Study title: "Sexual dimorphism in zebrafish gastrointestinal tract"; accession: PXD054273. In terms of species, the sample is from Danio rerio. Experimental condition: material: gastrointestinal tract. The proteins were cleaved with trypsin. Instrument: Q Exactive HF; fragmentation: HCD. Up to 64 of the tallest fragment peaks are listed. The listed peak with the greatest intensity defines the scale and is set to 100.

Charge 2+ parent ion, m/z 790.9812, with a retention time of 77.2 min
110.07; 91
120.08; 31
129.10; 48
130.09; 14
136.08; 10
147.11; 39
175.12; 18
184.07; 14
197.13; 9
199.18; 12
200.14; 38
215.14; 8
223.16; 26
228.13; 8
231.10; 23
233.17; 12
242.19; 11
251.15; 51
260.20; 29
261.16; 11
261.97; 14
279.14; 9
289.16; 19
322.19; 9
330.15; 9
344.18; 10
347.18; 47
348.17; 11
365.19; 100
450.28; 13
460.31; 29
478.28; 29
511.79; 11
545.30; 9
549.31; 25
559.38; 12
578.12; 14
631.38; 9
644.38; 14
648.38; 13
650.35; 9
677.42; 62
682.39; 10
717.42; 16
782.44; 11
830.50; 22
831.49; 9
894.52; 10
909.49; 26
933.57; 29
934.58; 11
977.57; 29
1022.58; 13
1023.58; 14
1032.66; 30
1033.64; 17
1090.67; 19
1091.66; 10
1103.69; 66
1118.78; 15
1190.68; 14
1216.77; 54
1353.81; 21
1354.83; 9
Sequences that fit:
- NIHLAVNFLVSLLK (confidence 99%)
Calculated monoisotopic mass: 1579.9450 Da; Precursor error: +1.8 ppm; Bond coverage: 10 of 13; Protein match: Large ribosomal subunit protein uL1 (rpl10a, Q6PC69); Protein positions: 181-194; Species: Danio rerio; Observed mass: 1579.948 Da; Cleavage: one end was not made by the enzyme; Residues whose order the peaks leave open: N1-I2, N7-F8, S11-L12
Matched peaks:
y1: 147.11
y2: 260.20
y4: 460.31
y5: 559.38
y8: 933.57
y9: 1032.66
y10: 1103.69
y11: 1216.77
y12: 1353.81
y12++: 677.42
b2: 228.13
b3: 365.19
b4: 478.28
b5: 549.31
b6: 648.38
b8: 909.49
b9: 1022.58
b9++: 511.79
y1-H2O: 129.10
y1-NH3: 130.09
y2-H2O: 242.19
b3-H2O: 347.18
b11-H2O: 1190.68
a2: 200.14
a4: 450.28
IH-CO internal: 223.16
FL-CO internal: 233.17
IH internal: 251.15
FL internal: 261.16
imm H: 110.07
imm F: 120.08
b9 isotope: 1023.58